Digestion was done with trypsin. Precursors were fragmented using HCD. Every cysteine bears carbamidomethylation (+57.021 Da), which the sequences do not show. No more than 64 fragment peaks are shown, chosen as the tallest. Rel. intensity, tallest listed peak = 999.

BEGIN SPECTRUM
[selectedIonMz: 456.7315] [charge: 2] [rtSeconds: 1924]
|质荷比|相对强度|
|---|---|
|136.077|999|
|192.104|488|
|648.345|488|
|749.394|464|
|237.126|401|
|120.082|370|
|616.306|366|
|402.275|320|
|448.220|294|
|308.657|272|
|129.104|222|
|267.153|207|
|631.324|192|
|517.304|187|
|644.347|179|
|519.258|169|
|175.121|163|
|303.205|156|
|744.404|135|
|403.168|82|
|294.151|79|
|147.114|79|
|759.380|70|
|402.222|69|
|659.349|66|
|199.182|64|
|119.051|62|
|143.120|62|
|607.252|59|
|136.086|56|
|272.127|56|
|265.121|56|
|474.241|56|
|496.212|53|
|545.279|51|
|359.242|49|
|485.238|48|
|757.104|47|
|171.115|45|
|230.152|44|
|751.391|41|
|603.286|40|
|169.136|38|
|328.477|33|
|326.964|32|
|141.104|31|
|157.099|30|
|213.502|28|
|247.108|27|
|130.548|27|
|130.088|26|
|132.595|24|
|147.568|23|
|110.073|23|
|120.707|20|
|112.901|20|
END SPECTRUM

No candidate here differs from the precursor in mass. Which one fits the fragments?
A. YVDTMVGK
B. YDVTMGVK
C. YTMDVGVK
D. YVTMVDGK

YTMDVGVK, option C.

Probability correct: 99%
Assigned peaks: y1-H2O (129.104); y1-NH3 (130.088); immonium Y (136.077); y1 (147.114); VG internal (157.099); a2 (237.126); b2-H2O (247.108); b2 (265.121); DVG internal (272.127); y3 (303.205); y4 (402.275); MDVG internal (403.168); precursor-NH3^2+ (448.220); y5 (517.304); y6-NH3 (631.324); y6 (648.345); y7 (749.394)